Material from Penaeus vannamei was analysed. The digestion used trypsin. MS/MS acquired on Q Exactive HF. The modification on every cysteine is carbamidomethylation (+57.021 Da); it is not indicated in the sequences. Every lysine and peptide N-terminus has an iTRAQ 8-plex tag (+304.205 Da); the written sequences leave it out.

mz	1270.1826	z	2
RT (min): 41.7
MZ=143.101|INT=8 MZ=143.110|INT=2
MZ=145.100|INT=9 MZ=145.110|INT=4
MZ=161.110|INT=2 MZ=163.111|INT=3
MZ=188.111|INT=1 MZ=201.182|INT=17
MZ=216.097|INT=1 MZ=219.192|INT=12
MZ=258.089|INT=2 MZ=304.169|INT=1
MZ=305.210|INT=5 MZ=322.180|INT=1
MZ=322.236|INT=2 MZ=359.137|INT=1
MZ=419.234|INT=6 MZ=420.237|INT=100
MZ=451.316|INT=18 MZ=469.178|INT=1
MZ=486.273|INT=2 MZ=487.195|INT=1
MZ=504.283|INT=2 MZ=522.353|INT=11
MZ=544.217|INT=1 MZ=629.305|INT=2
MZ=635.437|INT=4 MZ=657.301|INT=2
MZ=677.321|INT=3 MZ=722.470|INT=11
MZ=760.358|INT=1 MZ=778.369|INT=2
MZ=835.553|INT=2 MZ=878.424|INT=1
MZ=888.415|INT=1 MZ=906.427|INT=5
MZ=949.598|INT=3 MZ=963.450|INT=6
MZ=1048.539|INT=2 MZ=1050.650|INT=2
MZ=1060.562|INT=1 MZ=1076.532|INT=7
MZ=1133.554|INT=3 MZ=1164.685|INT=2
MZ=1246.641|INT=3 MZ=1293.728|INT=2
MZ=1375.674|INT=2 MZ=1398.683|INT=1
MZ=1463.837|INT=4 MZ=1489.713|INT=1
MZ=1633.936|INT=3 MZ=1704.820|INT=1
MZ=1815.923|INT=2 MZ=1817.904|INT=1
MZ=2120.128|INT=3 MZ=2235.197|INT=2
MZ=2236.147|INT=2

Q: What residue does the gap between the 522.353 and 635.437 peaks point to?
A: The peaks are 113.084 apart, matching leucine or isoleucine (L/I) with residue mass 113.084.

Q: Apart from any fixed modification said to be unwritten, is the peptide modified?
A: Nope.

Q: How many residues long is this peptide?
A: Its length is 18 residues.

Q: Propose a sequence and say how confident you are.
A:
* DPCTQGIGLENTNISLAK: 99%

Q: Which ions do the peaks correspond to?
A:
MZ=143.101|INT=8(unassigned) MZ=143.110|INT=2(unassigned)
MZ=145.100|INT=9(unassigned) MZ=145.110|INT=4(unassigned)
MZ=161.110|INT=2(unassigned) MZ=163.111|INT=3(unassigned)
MZ=188.111|INT=1(unassigned) MZ=201.182|INT=17(unassigned)
MZ=216.097|INT=1(int. NT) MZ=219.192|INT=12(unassigned)
MZ=258.089|INT=2(int. PC) MZ=304.169|INT=1(unassigned)
MZ=305.210|INT=5(tag ion) MZ=322.180|INT=1(unassigned)
MZ=322.236|INT=2(unassigned) MZ=359.137|INT=1(int. PCT)
MZ=419.234|INT=6(unassigned) MZ=420.237|INT=100(b1)
MZ=451.316|INT=18(y1) MZ=469.178|INT=1(unassigned)
MZ=486.273|INT=2(unassigned) MZ=487.195|INT=1(int. PCTQ)
MZ=504.283|INT=2(unassigned) MZ=522.353|INT=11(y2)
MZ=544.217|INT=1(int. PCTQG) MZ=629.305|INT=2(unassigned)
MZ=635.437|INT=4(y3) MZ=657.301|INT=2(int. PCTQGI)
MZ=677.321|INT=3(b3) MZ=722.470|INT=11(y4)
MZ=760.358|INT=1(b4-H2O) MZ=778.369|INT=2(b4)
MZ=835.553|INT=2(y5) MZ=878.424|INT=1(unassigned)
MZ=888.415|INT=1(b5-H2O) MZ=906.427|INT=5(b5)
MZ=949.598|INT=3(y6) MZ=963.450|INT=6(b6)
MZ=1048.539|INT=2(a7) MZ=1050.650|INT=2(y7)
MZ=1060.562|INT=1(y17 2+) MZ=1076.532|INT=7(b7)
MZ=1133.554|INT=3(b8) MZ=1164.685|INT=2(y8)
MZ=1246.641|INT=3(b9) MZ=1293.728|INT=2(y9)
MZ=1375.674|INT=2(b10) MZ=1398.683|INT=1(unassigned)
MZ=1463.837|INT=4(y11) MZ=1489.713|INT=1(b11)
MZ=1633.936|INT=3(y13) MZ=1704.820|INT=1(b13)
MZ=1815.923|INT=2(unassigned) MZ=1817.904|INT=1(b14)
MZ=2120.128|INT=3(y17) MZ=2235.197|INT=2(unassigned)
MZ=2236.147|INT=2(unassigned)

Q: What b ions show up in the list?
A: b1, b3, b4, b5, b6, b7, b8, b9, b10, b11, b13 and b14.